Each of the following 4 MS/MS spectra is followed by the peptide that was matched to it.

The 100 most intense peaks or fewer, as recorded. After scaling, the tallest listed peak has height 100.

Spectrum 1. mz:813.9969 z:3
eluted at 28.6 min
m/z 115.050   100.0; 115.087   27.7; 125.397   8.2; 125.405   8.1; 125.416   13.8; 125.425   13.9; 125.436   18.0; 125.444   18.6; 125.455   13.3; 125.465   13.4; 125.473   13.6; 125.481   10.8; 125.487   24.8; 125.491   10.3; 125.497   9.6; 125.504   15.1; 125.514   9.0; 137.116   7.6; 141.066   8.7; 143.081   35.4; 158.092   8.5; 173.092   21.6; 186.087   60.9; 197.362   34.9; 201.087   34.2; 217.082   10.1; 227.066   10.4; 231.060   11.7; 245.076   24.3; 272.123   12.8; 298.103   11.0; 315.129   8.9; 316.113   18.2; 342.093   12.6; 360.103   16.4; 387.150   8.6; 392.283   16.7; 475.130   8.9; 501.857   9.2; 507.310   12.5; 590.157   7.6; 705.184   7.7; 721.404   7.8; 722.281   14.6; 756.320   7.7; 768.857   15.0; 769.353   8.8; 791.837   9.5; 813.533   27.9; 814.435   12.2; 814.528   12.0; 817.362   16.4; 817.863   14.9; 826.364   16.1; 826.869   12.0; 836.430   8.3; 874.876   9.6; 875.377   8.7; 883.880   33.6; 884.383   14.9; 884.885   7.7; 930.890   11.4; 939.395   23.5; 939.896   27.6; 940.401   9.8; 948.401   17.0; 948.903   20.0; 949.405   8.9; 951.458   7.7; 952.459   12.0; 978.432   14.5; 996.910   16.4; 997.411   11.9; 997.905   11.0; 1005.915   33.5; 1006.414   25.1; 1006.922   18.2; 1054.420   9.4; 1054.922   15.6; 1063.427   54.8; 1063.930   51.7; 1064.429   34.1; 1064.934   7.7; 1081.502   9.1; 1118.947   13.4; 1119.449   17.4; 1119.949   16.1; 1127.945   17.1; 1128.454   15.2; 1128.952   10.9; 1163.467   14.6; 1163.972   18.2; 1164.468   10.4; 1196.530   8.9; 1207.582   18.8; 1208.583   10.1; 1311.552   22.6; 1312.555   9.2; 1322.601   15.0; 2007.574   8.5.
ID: (+43.01)-AAEDDEDDDVDTKKQKTDEDD (firm, 99%)
Annotation: 722.28 = y6, 978.43 = y8, 1207.58 = y10, 1322.60 = y11, 768.86 = y13++, 826.36 = y14++, 883.88 = y15++, 948.40 = y16++, 1005.92 = y17++, 1063.43 = y18++, 1127.95 = y19++, 1163.47 = y20++, 115.05 = b1, 186.09 = b2, 315.13 = b3, 231.06 = y2-H2O, 360.10 = y3-H2O, 475.13 = y4-H2O, 817.36 = y14-H2O++, 874.88 = y15-H2O++, 939.40 = y16-H2O++, 996.91 = y17-H2O++, 1054.42 = y18-H2O++, 1054.92 = y18-NH3++, 1118.95 = y19-H2O++, 158.09 = a2, 173.09 = int(AE-CO), 201.09 = int(AE), 217.08 = int(DT), 227.07 = int(ED-H2O), 245.08 = int(ED), 298.10 = int(AED-H2O), 316.11 = int(AED), 769.35 = y13++ isotope, 817.86 = y14-H2O++ isotope, 826.87 = y14++ isotope, 875.38 = y15-H2O++ isotope, 884.38 = y15++ isotope, 884.89 = y15++ 2nd isotope, 939.90 = y16-H2O++ isotope, 940.40 = y16-H2O++ 2nd isotope, 948.90 = y16++ isotope, 949.41 = y16++ 2nd isotope, 997.41 = y17-H2O++ isotope, 997.91 = y17-H2O++ 2nd isotope, 1006.41 = y17++ isotope, 1006.92 = y17++ 2nd isotope, 1063.93 = y18++ isotope, 1064.43 = y18++ 2nd isotope, 1064.93 = y18++ 3rd isotope, 1119.45 = y19-H2O++ isotope, 1119.95 = y19-H2O++ 2nd isotope, 1128.45 = y19++ isotope, 1128.95 = y19++ 2nd isotope, 1163.97 = y20++ isotope, 1164.47 = y20++ 2nd isotope, 1208.58 = y10 isotope

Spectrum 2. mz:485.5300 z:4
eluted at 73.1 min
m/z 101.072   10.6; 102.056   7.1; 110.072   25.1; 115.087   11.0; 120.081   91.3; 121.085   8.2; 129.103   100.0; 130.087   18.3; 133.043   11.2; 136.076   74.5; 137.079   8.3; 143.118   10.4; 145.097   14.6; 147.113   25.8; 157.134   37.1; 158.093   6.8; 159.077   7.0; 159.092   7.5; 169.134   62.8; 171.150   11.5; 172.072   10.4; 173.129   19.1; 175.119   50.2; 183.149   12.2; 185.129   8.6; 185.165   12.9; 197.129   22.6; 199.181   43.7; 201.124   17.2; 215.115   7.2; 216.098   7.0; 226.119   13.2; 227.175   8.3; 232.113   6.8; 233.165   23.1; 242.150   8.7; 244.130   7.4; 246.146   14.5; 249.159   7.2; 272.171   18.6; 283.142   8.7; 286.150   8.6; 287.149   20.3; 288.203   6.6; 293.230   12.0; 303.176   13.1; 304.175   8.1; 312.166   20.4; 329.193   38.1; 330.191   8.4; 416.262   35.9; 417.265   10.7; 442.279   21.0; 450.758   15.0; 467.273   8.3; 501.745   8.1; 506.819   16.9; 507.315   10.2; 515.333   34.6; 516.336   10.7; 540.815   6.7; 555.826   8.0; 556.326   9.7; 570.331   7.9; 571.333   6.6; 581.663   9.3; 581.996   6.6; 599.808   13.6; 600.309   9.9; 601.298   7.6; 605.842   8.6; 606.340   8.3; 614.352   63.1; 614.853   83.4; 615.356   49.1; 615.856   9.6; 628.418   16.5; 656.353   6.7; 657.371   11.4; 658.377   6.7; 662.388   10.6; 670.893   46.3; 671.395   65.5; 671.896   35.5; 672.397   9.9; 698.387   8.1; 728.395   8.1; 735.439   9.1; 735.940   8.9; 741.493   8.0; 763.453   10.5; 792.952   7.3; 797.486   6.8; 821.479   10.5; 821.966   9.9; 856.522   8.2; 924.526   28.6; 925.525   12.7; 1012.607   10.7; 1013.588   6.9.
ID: PVTGDKLTDRDIIVLQR (firm, 99%)
Annotation: 175.12 = y1, 303.18 = y2, 416.26 = y3, 515.33 = y4, 628.42 = y5, 741.49 = y6, 856.52 = y7, 1012.61 = y8, 506.82 = y8++, 614.85 = y10++, 671.40 = y11++, 735.44 = y12++, 792.95 = y13++, 821.48 = y14++, 581.66 = y15+++, 197.13 = b2, 599.81 = b11++, 656.35 = b12++, 158.09 = y1-NH3, 286.15 = y2-NH3, 555.83 = y9-NH3++, 605.84 = y10-H2O++, 662.39 = y11-H2O++, 169.13 = a2, 101.07 = immonium Q, 417.27 = y3 isotope, 516.34 = y4 isotope, 556.33 = y9-NH3++ isotope, 582.00 = y15+++ isotope, 600.31 = b11++ isotope, 606.34 = y10-H2O++ isotope, 615.36 = y10++ isotope, 615.86 = y10++ 2nd isotope, 671.90 = y11++ isotope, 672.40 = y11++ 2nd isotope, 735.94 = y12++ isotope

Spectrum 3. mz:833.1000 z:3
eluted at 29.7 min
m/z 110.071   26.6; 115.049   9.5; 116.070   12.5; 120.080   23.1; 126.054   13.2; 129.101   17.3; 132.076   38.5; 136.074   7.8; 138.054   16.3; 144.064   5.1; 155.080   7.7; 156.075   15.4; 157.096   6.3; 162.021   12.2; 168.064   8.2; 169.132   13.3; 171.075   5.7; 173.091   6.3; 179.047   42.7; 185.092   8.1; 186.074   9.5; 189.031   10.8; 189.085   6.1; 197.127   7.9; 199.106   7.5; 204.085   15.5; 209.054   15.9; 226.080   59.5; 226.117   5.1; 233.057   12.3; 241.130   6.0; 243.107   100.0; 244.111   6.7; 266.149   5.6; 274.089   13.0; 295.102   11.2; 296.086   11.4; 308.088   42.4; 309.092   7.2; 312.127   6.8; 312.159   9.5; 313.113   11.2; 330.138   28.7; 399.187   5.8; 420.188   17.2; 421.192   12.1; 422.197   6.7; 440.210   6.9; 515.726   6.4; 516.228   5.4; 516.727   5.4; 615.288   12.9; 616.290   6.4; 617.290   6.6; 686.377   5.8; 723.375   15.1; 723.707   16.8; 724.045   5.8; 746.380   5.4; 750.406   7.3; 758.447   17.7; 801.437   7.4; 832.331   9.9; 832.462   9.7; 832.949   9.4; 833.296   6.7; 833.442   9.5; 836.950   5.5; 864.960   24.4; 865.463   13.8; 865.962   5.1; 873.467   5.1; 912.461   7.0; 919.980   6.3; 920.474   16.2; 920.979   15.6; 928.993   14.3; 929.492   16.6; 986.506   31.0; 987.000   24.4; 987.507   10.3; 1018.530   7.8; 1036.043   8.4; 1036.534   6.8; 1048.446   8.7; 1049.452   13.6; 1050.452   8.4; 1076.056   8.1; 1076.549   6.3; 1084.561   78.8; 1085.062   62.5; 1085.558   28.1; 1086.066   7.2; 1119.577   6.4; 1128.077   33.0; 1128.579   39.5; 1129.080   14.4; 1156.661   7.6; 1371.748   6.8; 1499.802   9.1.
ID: NQSPVDQGATGASQGLLDRKEVLGG (good, 90%)
Annotation: 758.45 = y7, 873.47 = y8, 1156.66 = y11, 1371.75 = y13, 686.38 = y13++, 1499.80 = y15, 750.41 = y15++, 864.96 = y18++, 928.99 = y19++, 986.51 = y20++, 1036.04 = y21++, 1084.56 = y22++, 723.38 = y22+++, 1128.08 = y23++, 243.11 = b2, 330.14 = b3, 115.05 = y2-H2O, 919.98 = y19-H2O++, 920.47 = y19-NH3++, 1076.06 = y22-NH3++, 226.08 = b2-NH3, 312.13 = b3-H2O, 313.11 = b3-NH3, 155.08 = int(AT-H2O), 157.10 = int(SP-CO), 169.13 = int(PV-CO), 173.09 = int(AT), 185.09 = int(SP), 197.13 = int(PV), 399.19 = int(SPVD), 440.21 = int(PVDQ), 244.11 = b2 isotope, 723.71 = y22+++ isotope, 724.05 = y22+++ 2nd isotope, 865.46 = y18++ isotope, 865.96 = y18++ 2nd isotope, 920.98 = y19-NH3++ isotope, 929.49 = y19++ isotope, 987.00 = y20++ isotope, 987.51 = y20++ 2nd isotope, 1076.55 = y22-NH3++ isotope, 1085.06 = y22++ isotope, 1085.56 = y22++ 2nd isotope, 1086.07 = y22++ 3rd isotope, 1128.58 = y23++ isotope, 1129.08 = y23++ 2nd isotope

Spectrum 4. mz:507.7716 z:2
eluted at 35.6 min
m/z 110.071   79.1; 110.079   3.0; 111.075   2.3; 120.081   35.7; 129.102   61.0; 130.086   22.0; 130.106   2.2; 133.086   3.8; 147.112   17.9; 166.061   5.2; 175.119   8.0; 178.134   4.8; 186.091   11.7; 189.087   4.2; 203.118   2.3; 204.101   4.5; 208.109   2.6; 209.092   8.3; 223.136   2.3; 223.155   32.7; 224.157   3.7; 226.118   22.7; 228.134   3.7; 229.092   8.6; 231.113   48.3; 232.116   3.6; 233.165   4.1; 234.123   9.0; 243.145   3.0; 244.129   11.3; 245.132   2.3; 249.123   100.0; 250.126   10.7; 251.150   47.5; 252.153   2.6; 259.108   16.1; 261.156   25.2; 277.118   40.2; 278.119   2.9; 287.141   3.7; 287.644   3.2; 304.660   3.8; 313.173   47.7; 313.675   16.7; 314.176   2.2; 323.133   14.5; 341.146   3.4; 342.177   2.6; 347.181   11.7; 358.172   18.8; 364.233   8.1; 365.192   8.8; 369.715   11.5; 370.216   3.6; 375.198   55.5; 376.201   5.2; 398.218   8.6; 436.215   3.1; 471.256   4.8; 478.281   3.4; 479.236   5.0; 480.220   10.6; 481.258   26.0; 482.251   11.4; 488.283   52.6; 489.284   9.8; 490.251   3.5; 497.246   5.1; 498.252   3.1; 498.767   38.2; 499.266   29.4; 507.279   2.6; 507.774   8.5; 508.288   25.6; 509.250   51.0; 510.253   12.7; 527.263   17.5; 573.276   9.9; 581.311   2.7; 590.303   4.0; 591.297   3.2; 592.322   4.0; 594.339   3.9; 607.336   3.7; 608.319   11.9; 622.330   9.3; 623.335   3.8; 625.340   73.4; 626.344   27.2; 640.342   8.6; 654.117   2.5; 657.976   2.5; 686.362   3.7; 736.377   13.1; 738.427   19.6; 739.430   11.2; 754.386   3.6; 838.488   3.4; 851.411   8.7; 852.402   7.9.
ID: EFIHINNK (firm, 99%)
Annotation: 147.11 = y1, 261.16 = y2, 375.20 = y3, 488.28 = y4, 625.34 = y5, 313.17 = y5++, 738.43 = y6, 369.72 = y6++, 277.12 = b2, 527.26 = b4, 640.34 = b5, 754.39 = b6, 129.10 = y1-H2O, 130.09 = y1-NH3, 243.15 = y2-H2O, 244.13 = y2-NH3, 358.17 = y3-NH3, 471.26 = y4-NH3, 608.32 = y5-NH3, 304.66 = y5-NH3++, 259.11 = b2-H2O, 622.33 = b5-H2O, 736.38 = b6-H2O, 851.41 = b7-NH3, 249.12 = a2, 499.27 = a4, 498.77 = prec-H2O++, 507.77 = prec++, 223.16 = int(IH-CO), 228.13 = int(IN), 229.09 = int(NN), 251.15 = int(IH), 342.18 = int(INN), 364.23 = int(IHI), 365.19 = int(HIN), 398.22 = int(FIH), 479.24 = int(HINN), 110.07 = immonium H, 120.08 = immonium F, 111.08 = immonium H isotope, 130.11 = y1-H2O isotope, 224.16 = int(IH-CO) isotope, 245.13 = y2-NH3 isotope, 250.13 = a2 isotope, 252.15 = int(IH) isotope, 278.12 = b2 isotope, 313.68 = y5++ isotope, 314.18 = y5++ 2nd isotope, 370.22 = y6++ isotope, 376.20 = y3 isotope, 489.28 = y4 isotope, 623.34 = b5-H2O isotope, 626.34 = y5 isotope, 739.43 = y6 isotope

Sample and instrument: Organism of origin: Homo sapiens. These are HCD spectra.